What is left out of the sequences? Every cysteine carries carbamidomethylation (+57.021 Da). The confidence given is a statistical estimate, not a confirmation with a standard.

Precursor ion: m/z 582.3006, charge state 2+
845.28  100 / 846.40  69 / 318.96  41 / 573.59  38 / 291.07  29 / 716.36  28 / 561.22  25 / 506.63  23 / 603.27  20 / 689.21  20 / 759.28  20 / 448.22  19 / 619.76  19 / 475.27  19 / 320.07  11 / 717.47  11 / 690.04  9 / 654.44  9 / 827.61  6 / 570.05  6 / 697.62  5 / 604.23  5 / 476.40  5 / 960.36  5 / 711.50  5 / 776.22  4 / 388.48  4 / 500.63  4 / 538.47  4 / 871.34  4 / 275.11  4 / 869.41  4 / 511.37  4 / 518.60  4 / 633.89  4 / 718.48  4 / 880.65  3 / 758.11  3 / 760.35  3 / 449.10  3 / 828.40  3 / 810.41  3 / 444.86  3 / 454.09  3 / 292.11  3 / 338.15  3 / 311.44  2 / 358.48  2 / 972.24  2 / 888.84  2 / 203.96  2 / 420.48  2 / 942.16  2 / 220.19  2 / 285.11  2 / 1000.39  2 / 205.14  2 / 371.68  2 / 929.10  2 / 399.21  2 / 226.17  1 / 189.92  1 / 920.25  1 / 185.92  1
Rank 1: [Delta:H(2)C(2)]-YEELQSLAGK, more likely than not
Neutral mass: 1162.587 Da
Interpreted peaks: 203.96: y2, 275.11: y3, 291.07: a2, 318.96: b2, 448.22: b3, 449.10: b3 M+1, 475.27: y5, 476.40: y5 M+1, 561.22: b4, 573.59: prec-H2O++, 603.27: y6, 604.23: y6 M+1, 689.21: b5, 690.04: b5 M+1, 716.36: y7, 717.47: y7 M+1, 759.28: b6-NH3, 760.35: b6-NH3 M+1, 776.22: b6, 845.28: y8, 846.40: y8 M+1, 871.34: b7-H2O, 960.36: b8, 1000.39: b9-NH3

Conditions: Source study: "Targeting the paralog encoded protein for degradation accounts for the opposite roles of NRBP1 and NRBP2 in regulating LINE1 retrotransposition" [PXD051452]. Derived from Homo sapiens. Sample details: strain: MCF-7; material: cells; extract: immunoprecipitate, in-gel trypsin digest. Proteins were subjected to digestion with trypsin. The fragment scans are low resolution (about ±0.5 m/z).